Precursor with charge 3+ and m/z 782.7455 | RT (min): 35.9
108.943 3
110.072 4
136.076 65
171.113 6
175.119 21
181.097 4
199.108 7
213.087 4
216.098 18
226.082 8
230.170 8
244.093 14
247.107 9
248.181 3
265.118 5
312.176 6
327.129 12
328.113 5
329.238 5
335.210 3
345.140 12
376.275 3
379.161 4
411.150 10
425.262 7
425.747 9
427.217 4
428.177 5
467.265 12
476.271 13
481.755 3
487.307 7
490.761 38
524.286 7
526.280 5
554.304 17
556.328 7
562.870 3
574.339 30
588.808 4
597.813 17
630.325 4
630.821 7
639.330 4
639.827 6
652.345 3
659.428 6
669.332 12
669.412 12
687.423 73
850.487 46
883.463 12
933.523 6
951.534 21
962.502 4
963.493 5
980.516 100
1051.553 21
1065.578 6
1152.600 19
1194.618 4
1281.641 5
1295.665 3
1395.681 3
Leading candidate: [TMT6plex]-VSASIYTNETAPTLDELHR (0.99)
Elemental formula: C99[13C]4H165N26[15N]O35
Error: +3.4 ppm
Share of listed intensity explained: 84%
Precursor neutral mass: 2345.215 Da
Residues the ladder does not order: S2-A3, T13-L14
Fragment matches: imm. H 110.072, imm. Y 136.076, PT-CO internal 171.113, y1 175.119, PT-H2O internal 181.097, PT internal 199.108, TN internal 216.098, NE-H2O internal 226.082, tag ion 230.170, NE internal 244.093, YT-H2O internal 247.107, YT internal 265.118, y2 312.176, TNE-H2O internal 327.129, b1 329.238, TNE internal 345.140, YTN internal 379.161, y3 425.262, PTLD internal 427.217, y8-H2O++ 481.755, b3 487.307, y8++ 490.761, y9++ 526.280, y4 554.304, b4-H2O 556.328, b4 574.339, a5 659.428, y5 669.332, b5-H2O 669.412, b5 687.423, b6 850.487, y7 883.463, b7-H2O 933.523, b7 951.534, y8-H2O 962.502, y8-NH3 963.493, y8 980.516, y9 1051.553, b8 1065.578, y10 1152.600, b9 1194.618, y11 1281.641, b10 1295.665, y12 1395.681

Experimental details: Taxonomy: Oceanidesulfovibrio marinus. Digestion protease: trypsin. Fragment spectra were generated by HCD and measured on Q Exactive Plus.